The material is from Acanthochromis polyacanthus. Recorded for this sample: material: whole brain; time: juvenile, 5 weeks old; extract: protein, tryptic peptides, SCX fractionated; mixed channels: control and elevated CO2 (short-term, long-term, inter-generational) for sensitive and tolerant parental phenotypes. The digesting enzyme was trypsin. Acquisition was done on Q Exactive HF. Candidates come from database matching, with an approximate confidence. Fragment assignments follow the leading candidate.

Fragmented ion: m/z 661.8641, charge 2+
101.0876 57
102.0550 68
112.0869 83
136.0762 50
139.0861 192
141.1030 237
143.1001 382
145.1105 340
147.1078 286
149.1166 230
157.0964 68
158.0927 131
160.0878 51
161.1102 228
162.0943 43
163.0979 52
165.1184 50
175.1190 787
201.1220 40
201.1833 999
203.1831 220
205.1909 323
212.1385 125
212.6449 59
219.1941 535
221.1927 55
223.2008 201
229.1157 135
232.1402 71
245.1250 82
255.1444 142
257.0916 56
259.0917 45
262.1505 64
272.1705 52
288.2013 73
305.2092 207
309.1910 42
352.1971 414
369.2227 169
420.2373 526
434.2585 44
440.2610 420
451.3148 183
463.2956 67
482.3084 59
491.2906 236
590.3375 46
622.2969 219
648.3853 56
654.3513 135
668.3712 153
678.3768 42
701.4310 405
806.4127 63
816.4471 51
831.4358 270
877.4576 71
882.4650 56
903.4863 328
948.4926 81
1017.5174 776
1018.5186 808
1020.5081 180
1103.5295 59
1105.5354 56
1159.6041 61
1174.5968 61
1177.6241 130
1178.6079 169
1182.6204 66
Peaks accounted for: y1 at 175.1190; b1 at 420.2373; y7 at 701.4310; y9 at 903.4863; b3 at 622.2969; intact tag at 305.2092; y1-NH3 at 158.0927; immonium R-NH3 at 112.0869; y2-NH3 at 245.1250; b7 at 948.4926; b6 at 877.4576; y2 at 262.1505; b5 at 806.4127; y8 at 816.4471
Best match: [+304.2054]-DSDLAAALSR - confident, 99%
Modified residues: an iTRAQ 8-plex tag on the N-terminus
Elemental formula: C48[13C]7H95N16[15N]O20
Theoretical neutral mass: 1321.7144 Da
Intensity explained: 23%
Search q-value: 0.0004
From protein: Lamin B2 (A0A3Q1FU67)
Protein positions: 124-133
Protein's organism: Acanthochromis polyacanthus
Likely co-fragmented peptide: [+304.2054]-WYVEAPPR/2 at m/z 661.36, with y2 at 272.1705; y3 at 369.2227; y4 at 440.2610; b2 at 654.3513; y6 at 668.3712; y7 at 831.4358; b4 at 882.4650